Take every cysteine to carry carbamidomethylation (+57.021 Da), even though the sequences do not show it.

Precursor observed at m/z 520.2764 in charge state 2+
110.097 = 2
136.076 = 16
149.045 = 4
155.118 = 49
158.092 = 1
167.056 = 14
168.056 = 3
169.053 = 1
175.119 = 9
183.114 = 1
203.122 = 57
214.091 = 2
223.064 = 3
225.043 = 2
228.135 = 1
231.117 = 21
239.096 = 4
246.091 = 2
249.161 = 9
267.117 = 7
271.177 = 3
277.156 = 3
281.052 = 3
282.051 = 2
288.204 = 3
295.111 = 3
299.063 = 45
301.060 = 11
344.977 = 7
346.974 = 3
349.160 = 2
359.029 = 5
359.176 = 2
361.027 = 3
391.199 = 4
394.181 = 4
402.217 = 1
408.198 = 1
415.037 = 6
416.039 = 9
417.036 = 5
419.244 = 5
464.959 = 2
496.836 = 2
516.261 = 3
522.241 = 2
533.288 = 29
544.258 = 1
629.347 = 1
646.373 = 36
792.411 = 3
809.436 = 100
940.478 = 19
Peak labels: [(175.119, "y1 +R"), (288.204, "y2 +L"), (419.244, "y3 +M"), (533.288, "y4 +N"), (646.373, "y5 +L"), (809.436, "y6 +Y"), (940.478, "y7 +M"), (231.117, "b2 +VM"), (394.181, "b3 +Y"), (158.092, "y1-NH3"), (271.177, "y2-NH3"), (402.217, "y3-NH3"), (516.261, "y4-NH3"), (629.347, "y5-NH3"), (792.411, "y6-NH3"), (203.122, "a2"), (228.135, "int(LN)"), (246.091, "int(NM)"), (249.161, "int(YL-CO)"), (267.117, "int(MY-CO)"), (277.156, "int(YL)"), (295.111, "int(MY)"), (359.176, "int(LNM)"), (391.199, "int(YLN)"), (408.198, "int(MYL)"), (522.241, "int(MYLN)"), (136.076, "imm. Y")]
Sequence: VMYLNMLR
Assignment confidence: 99%
Modified residues: none; Elemental formula: C46H78N12O11S2; Monoisotopic mass: 1038.5354 Da; Share of listed intensity explained: 65%; Species: Homo sapiens

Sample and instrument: The sample derives from Homo sapiens. Ion dissociation was performed by HCD.